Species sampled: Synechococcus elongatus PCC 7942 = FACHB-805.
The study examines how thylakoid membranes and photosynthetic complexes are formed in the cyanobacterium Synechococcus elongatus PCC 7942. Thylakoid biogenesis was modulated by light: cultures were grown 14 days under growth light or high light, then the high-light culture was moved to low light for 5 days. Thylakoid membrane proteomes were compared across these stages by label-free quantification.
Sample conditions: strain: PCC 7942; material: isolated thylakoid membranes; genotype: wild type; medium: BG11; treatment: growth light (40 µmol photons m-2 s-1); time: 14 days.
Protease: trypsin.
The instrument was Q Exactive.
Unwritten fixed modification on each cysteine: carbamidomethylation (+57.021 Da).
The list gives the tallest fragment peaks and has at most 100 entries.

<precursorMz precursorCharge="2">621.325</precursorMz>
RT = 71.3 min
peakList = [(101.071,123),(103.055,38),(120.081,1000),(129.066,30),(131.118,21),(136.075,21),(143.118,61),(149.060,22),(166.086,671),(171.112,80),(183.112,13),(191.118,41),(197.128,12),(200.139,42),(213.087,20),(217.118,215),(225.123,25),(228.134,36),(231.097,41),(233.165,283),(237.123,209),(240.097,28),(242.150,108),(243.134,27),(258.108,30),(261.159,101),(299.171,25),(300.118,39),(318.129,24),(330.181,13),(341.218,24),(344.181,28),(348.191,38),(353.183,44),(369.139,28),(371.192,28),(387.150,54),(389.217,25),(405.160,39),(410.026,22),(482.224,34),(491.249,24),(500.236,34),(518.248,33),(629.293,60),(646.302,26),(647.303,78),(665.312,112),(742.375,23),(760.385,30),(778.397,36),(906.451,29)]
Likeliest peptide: FLSSTELQVAF
ID confidence: high, 99%
Modified residues: none
Chemical formula: C58H88N12O18
Explained intensity: 80%
Backbone bonds with an ion: 7 of 10
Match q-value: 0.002
From protein: C-phycocyanin alpha subunit (cpcA1, P13530)
Residues: 19-29
Organism: Synechococcus elongatus
Precursor neutral mass: 1240.635 Da
Specificity: one end was not made by the enzyme
Stretches of unproven order: F1-L2, S4-E6
Identified fragments:
120.081 → immonium F
166.086 → y1
233.165 → a2
237.123 → y2
101.071 → immonium Q
665.312 → b6
242.150 → int(LQ)
261.159 → b2
171.112 → int(VA)
647.303 → b6-H2O
143.118 → int(VA-CO)
353.183 → int(ELQ-H2O)
200.139 → int(QV-CO)
231.097 → int(TE)
405.160 → int(SSTE)
300.118 → int(STE-H2O)
348.191 → b3
778.397 → b7
228.134 → int(QV)
760.385 → b7-H2O
906.451 → b8
371.192 → int(ELQ)
344.181 → int(TEL)
243.134 → int(EL)
225.123 → int(EL-H2O)
299.171 → int(QVA)
318.129 → int(STE)
341.218 → int(LQV)
213.087 → int(TE-H2O)
330.181 → b3-H2O